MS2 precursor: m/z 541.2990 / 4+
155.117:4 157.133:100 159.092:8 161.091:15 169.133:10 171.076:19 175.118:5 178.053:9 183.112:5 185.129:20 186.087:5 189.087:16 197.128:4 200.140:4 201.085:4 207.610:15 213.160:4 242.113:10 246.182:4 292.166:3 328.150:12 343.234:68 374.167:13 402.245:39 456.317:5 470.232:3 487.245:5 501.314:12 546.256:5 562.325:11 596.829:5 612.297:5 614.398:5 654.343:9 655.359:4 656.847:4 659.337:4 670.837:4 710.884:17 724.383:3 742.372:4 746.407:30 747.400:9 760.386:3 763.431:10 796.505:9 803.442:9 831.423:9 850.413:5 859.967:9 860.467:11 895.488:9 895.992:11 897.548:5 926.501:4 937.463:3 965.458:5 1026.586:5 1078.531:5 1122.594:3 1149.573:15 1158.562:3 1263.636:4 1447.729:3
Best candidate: AISTANIALDAADRHWIPVK
Probability correct: 0.99
Elemental formula: C97H156N28O28; Calculated mass: 2161.1644 Da; Backbone bonds with an ion: 10 of 19; From protein: 2,3-bisphosphoglycerate-dependent phosphoglycerate mutase (gpmA, A0A9R0NQX3); Taxon: Amycolatopsis mediterranei; Residues whose order the peaks leave open: A1-I2, S3-T4, N6-I7, A11-W16, V19-K20
Identified fragments: 157.133 = a2, 159.092 = imm W, 161.091 = ST-CO internal, 169.133 = PV-CO internal, 171.076 = ST-H2O internal, 185.129 = b2, 186.087 = AN internal, 189.087 = ST internal, 197.128 = PV internal, 246.182 = y2, 343.234 = y3, 374.167 = STAN internal, 456.317 = y4, 596.829 = y10²⁺, 654.343 = y11²⁺, 710.884 = y12²⁺, 746.407 = y13²⁺, 859.967 = y15²⁺, 860.467 = y15²⁺ M+1, 895.488 = y16²⁺, 895.992 = y16²⁺ M+1

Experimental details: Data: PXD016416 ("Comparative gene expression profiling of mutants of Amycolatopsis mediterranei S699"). Sampled organism(s): Amycolatopsis mediterranei S699. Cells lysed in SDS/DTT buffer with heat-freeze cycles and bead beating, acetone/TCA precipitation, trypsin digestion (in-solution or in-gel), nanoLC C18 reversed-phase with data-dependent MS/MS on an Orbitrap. The sample: material: cells. The proteins were cleaved with trypsin. Acquired on Q Exactive.